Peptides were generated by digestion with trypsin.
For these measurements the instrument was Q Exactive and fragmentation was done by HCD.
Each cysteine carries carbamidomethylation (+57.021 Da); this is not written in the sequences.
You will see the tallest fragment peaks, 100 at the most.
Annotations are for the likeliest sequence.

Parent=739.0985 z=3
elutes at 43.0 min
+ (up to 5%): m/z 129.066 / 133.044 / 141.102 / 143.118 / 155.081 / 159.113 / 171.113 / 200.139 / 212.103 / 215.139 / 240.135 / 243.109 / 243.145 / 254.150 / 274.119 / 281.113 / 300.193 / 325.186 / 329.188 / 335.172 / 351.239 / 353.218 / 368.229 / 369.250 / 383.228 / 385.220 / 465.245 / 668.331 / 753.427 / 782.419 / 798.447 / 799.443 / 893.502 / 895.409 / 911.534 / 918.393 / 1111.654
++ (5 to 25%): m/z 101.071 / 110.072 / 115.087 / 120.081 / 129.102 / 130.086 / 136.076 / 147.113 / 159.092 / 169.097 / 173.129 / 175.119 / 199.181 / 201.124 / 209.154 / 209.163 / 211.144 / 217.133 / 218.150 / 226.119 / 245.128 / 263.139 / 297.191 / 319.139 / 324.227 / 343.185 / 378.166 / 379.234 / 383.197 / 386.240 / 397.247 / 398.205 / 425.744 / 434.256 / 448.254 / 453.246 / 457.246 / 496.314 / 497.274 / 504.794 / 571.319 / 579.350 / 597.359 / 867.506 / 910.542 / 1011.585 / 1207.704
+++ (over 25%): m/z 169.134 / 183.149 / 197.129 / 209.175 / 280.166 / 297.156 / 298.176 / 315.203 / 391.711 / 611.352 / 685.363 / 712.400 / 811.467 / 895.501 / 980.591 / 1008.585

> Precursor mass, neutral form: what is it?
2214.274 Da, which is the difference m/z − 1.00728 multiplied by 3.

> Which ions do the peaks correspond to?
147.113 (y1) | 218.150 (y2) | 315.203 (y3) | 386.240 (y4) | 611.352 (y6) | 712.400 (y7) | 811.467 (y8) | 910.542 (y9) | 1011.585 (y10) | 1207.704 (y12) | 385.220 (b3) | 571.319 (b5) | 685.363 (b6) | 343.185 (b6++) | 782.419 (b7) | 391.711 (b7++) | 895.501 (b8) | 448.254 (b8++) | 1008.585 (b9) | 504.794 (b9++) | 129.102 (y1-H2O) | 130.086 (y1-NH3) | 200.139 (y2-H2O) | 201.124 (y2-NH3) | 297.191 (y3-H2O) | 298.176 (y3-NH3) | 368.229 (y4-H2O) | 497.274 (y5-NH3) | 893.502 (y9-NH3) | 668.331 (b6-NH3) | 383.197 (b7-NH3++) | 867.506 (a8) | 980.591 (a9) | 141.102 (int(AP-CO)) | 169.097 (int(AP)) | 169.134 (int(PV-CO)) | 183.149 (int(PL-CO)) | 197.129 (int(PV)) | 211.144 (int(PL)) | 212.103 (int(NP)) | 226.119 (int(PQ)) | 240.135 (int(APA)) | 297.156 (int(PQA)) | 300.193 (int(VTV)) | 324.227 (int(PLL)) | 325.186 (int(NPL)) | 397.247 (int(PVTV)) | 398.205 (int(SVNP)) | 465.245 (int(PQAPA)) | 496.314 (int(PVTVV)) | 597.359 (int(PVTVVT)) | 101.071 (imm Q)

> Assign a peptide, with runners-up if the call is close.
1. LRDSVNPLLPVTVVTPQAPAK	0.99

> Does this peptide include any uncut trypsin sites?
1 altogether: after R2.

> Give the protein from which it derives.
Gelsolin (A0A1I8GIF7), residues 336 to 356; it is shared, with other genes numbering 3.

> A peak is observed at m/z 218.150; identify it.
m/z 218.150 is assigned as y2, that is, the last 2 residues (AK), charge 1+.

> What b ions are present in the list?
b3, b5, b6, b7, b8 and b9.